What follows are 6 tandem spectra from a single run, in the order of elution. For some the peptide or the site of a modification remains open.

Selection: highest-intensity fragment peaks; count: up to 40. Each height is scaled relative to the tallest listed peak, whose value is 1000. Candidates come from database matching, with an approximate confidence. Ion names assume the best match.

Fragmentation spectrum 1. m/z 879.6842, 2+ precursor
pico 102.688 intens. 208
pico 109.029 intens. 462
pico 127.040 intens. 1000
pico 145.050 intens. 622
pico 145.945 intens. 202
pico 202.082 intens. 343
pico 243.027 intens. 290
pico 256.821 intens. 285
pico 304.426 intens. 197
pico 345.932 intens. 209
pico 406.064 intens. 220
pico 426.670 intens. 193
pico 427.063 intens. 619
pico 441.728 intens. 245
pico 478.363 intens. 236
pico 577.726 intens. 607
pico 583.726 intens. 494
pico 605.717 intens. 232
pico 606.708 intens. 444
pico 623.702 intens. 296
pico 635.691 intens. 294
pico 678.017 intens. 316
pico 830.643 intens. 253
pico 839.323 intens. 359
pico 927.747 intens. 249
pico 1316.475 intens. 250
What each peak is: no ion series assigned
Leading candidate: not identified

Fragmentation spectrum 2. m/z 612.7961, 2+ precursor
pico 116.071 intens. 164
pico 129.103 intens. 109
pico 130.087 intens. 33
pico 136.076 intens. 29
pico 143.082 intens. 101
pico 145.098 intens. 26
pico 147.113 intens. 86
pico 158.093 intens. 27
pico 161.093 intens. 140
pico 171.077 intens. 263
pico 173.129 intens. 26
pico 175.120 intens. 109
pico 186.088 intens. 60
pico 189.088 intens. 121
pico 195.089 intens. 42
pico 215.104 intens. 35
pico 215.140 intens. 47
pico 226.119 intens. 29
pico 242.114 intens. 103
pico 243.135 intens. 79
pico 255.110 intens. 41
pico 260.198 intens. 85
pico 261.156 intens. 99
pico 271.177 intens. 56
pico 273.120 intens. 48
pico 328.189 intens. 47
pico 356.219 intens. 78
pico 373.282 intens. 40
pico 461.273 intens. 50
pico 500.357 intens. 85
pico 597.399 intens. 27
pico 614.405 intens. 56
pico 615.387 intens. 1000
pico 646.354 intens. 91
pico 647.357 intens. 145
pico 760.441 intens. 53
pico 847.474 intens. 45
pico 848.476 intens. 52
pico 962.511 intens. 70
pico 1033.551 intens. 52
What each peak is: no ion series assigned
Leading candidate: none found

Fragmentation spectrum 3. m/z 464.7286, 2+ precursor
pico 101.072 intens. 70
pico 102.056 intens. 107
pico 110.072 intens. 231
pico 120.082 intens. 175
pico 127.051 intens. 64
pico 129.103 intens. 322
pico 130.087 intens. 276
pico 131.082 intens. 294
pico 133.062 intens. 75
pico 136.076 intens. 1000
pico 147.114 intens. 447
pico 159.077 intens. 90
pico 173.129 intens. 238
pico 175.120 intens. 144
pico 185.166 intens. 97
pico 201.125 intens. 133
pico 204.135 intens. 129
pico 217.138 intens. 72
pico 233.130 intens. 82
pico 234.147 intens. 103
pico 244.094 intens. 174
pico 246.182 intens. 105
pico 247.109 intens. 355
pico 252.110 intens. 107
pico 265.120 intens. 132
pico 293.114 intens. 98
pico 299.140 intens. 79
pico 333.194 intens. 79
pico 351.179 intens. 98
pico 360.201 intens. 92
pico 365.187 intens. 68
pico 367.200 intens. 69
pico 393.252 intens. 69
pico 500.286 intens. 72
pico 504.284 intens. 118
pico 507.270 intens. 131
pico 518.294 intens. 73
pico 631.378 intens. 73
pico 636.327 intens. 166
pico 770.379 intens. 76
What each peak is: imm. E = 102.056; y1-18 = 129.103; y1-17 = 130.087; a2 = 131.082; imm. Y = 136.076; y1 = 147.114; b2 = 159.077; y2 = 234.147; y3 = 365.187; y6 = 770.379
Leading candidate: SAYELMSK
Estimated confidence: 55%
Next best: EYDQFVK (20%)
Another sequence also explains some of the peaks.

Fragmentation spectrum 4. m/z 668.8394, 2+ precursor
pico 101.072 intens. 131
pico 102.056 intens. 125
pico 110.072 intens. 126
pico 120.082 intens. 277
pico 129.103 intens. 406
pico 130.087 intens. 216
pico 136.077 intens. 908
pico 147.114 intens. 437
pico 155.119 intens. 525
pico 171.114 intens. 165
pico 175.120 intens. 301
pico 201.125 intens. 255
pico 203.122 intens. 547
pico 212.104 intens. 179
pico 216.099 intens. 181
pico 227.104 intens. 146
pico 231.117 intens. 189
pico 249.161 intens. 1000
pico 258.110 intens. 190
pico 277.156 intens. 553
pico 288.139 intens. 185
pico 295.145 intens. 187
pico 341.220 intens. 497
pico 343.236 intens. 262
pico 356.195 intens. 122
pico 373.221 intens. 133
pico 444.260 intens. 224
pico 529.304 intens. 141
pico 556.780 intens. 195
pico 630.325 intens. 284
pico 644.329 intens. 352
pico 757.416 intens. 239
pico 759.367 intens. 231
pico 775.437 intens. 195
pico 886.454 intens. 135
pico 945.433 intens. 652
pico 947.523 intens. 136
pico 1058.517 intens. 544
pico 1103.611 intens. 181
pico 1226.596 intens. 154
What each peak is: no ion series assigned
Leading candidate: unidentified

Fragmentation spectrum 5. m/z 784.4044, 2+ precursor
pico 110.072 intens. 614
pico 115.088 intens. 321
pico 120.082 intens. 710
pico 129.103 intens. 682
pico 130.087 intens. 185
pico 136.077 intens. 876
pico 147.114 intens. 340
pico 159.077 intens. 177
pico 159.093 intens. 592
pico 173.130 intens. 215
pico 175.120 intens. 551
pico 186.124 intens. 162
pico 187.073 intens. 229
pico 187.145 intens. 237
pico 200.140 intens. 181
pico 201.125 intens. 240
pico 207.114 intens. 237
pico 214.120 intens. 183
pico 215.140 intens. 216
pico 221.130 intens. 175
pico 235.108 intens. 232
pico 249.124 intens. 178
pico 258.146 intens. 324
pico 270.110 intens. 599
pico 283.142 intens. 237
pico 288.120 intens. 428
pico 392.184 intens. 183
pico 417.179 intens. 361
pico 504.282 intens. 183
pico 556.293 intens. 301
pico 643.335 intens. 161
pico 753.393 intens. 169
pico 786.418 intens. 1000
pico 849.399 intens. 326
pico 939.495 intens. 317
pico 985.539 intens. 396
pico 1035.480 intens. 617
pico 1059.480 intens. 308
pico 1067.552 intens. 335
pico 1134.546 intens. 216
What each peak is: imm. Y = 136.077; imm. W = 159.093; y1 = 175.120; y6 = 753.393; y8 = 939.495; y9 = 1067.552
Leading candidate: WSNIQSVSYNITR
Estimated confidence: 40%
Probably co-isolated: DATFVWSEETQQK (2+, m/z 784.87): y1 = 147.114; b2 = 187.073; b3 = 288.120; y7 = 849.399; y8 = 1035.480; y9 = 1134.546

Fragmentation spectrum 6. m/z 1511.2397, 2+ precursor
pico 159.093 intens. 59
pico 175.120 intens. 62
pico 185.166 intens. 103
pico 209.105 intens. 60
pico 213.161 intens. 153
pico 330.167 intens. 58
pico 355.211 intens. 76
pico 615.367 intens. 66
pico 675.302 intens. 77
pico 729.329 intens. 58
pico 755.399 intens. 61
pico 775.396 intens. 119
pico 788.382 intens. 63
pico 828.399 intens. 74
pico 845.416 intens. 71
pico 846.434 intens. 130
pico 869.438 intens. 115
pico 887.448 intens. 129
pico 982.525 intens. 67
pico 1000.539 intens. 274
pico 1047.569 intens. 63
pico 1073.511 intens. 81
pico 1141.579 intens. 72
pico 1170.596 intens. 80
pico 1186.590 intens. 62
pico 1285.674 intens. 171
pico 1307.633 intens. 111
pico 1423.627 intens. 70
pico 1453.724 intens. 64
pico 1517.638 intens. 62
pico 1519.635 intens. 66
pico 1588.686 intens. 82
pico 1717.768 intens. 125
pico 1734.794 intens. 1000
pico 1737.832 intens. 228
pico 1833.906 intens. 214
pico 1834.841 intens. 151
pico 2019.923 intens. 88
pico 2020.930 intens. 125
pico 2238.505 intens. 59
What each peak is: no ion series assigned
Leading candidate: not identified

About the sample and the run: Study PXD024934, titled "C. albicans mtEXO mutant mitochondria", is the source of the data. The sample was prepared from Candida albicans. The study examines how loss of the main mitochondrial RNA-degrading complex (mtEXO) changes the mitochondrial proteome of Candida albicans. Proteins from mitochondria isolated from mutant and control strains were compared by LC-MS/MS. Conditions of this sample: material: isolated mitochondria; extract: FASP trypsin digest. Protein digestion was performed with trypsin. Fragmentation: HCD; instrument: LTQ Orbitrap Elite.